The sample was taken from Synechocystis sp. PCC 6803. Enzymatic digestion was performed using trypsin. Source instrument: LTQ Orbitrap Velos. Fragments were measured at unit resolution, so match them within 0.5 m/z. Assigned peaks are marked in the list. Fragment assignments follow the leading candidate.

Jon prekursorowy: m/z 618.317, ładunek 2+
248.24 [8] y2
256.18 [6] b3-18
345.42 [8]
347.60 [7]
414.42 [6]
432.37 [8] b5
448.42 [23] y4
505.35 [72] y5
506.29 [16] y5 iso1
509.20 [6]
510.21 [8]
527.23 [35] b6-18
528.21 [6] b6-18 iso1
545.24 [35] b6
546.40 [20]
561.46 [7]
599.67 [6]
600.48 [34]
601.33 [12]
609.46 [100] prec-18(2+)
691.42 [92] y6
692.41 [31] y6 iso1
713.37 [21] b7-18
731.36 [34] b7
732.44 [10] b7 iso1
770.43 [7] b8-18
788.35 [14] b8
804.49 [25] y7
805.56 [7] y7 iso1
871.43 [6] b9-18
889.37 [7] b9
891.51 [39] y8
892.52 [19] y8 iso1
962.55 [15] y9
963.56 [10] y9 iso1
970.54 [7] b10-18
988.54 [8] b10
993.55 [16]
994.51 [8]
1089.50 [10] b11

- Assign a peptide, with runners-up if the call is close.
  GSEASLWGTVTK
How sure: firm, 99%

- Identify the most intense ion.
  The annotation at m/z 609.46 is prec-18(2+), which stands for the whole peptide after loss of water.

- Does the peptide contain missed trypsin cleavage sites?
  No missed sites.